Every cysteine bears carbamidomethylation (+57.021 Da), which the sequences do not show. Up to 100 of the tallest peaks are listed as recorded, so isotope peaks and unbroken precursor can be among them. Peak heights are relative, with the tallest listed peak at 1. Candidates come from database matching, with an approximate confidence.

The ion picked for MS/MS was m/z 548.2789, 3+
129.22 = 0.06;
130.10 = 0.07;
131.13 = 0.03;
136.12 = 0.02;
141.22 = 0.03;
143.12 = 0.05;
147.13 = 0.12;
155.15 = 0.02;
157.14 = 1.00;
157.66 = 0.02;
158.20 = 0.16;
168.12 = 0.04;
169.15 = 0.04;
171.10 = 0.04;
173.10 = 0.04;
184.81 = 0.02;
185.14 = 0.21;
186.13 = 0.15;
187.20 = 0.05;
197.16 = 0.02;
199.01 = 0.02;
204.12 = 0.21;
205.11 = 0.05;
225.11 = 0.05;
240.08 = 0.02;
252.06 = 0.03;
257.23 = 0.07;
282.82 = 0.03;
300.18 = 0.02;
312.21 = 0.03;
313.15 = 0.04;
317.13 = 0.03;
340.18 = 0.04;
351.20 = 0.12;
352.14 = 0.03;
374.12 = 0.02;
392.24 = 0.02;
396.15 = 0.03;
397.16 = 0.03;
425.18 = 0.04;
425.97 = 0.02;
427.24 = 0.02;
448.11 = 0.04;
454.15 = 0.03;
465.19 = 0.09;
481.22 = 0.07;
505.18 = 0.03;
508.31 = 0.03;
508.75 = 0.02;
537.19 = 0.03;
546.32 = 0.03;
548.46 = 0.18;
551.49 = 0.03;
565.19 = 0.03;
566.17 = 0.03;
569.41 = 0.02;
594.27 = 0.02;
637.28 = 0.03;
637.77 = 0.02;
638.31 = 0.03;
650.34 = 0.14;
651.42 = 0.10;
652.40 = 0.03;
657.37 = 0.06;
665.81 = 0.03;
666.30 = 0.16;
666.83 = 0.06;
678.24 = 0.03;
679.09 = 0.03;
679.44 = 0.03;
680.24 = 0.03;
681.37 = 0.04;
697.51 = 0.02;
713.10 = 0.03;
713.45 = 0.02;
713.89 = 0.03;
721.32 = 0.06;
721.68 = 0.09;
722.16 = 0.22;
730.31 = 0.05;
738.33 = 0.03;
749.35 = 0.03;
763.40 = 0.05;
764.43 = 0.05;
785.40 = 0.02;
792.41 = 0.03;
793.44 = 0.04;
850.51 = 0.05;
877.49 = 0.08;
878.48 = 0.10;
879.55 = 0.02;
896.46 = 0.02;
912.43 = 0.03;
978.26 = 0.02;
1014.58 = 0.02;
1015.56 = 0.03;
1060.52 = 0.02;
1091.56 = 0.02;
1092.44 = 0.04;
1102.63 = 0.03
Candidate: AIQGATSHNLGQNFGK
ID confidence: 99%
Also possible: none
Modifications: none
Formula: C70H111N23O23
Monoisotopic mass: 1641.8223 Da
Precursor mass error: -4.5 ppm
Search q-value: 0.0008
Taxon: Prymnesium parvum
Stretches of unproven order: A1-I2, G4-S7, G11-Q12
Matched peaks:
y(1)-NH3 130.10
y(1) 147.13
a(2) 157.14
b(2) 185.14
y(2) 204.12
b(3) 313.15
y(3) 351.20
y(4) 465.19
y(6) 650.34
y(13)^2+ 666.30
y(7) 763.40
y(8) 877.49
y(9) 1014.58

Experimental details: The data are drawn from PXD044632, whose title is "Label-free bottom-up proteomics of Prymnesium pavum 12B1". The sample analysed here came from Prymnesium parvum. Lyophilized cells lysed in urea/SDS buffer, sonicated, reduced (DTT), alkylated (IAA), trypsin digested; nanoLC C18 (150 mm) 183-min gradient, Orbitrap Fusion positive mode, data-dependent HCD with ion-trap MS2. Conditions of this sample: strain: 12B1; material: lyophilized cell pellet; extract: tryptic peptides (urea/SDS lysate). Cleavage enzyme: trypsin. MS2 spectra: HCD, acquired on Orbitrap Fusion. Fragment masses are of low resolution, good to about 0.5 m/z.